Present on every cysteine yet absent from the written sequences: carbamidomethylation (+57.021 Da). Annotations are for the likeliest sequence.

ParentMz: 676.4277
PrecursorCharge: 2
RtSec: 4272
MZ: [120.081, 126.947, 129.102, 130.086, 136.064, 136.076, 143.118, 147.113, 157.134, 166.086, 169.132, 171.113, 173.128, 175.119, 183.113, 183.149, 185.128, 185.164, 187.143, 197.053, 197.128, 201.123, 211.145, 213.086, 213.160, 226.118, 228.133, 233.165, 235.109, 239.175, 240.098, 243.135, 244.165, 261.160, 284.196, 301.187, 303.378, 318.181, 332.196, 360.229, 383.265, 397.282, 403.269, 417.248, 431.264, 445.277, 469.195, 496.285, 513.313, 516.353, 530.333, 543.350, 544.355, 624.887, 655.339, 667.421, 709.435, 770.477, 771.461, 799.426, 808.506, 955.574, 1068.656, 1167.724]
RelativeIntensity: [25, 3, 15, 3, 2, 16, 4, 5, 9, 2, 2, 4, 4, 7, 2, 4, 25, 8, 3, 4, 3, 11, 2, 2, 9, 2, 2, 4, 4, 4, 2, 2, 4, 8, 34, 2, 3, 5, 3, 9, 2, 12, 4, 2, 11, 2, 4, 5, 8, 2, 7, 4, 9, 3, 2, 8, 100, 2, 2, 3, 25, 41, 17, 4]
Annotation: 175.119 y1 | 513.313 y4 | 709.435 y6 | 808.506 y7 | 955.574 y8 | 1068.656 y9 | 1167.724 y10 | 185.128 b2 | 284.196 b3 | 397.282 b4 | 544.355 b5 | 496.285 y4-17 | 157.134 a2 | 516.353 a5 | 667.421 precursor-18(2+) | 169.132 internal VP-28 | 185.164 internal IV-28 | 197.128 internal VP | 213.160 internal IV | 226.118 internal PQ | 233.165 internal IF-28 | 261.160 internal IF | 360.229 internal VIF | 120.081 imm(F)
Candidates: {"AIVIFVPVPQIR": "99%"}
Elemental formula: C66H110N16O14 | Precursor mass error: +1.6 ppm | Bonds covered: 7 of 11 | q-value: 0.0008 | Source protein: 40S ribosomal protein S7 (Rps7, A0A2B4SEW1) | Organism: Stylophora pistillata | Residues the ladder does not order: A1-I2, P7-V8, P9-I11

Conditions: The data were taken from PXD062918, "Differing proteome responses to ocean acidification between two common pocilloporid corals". The sample originates from Stylophora pistillata. The study asks how two pocilloporid corals, Stylophora pistillata and Pocillopora damicornis, adjust their proteomes to ocean acidification. Colonies were kept for about two months in seawater at control (~480 ppm), moderate (~940 ppm) or high (~2800 ppm) pCO2, and whole-body tissue was analysed by label-free quantitative proteomics with three or more replicates per species and treatment. Experimental condition: material: whole body tissue; treatment: seawater pCO2 ~940 ppm; time: 62 days; medium: seawater at 28 C; method: Q Exactive HF, label-free. Protein digestion was performed with trypsin. Peptides were fragmented with HCD.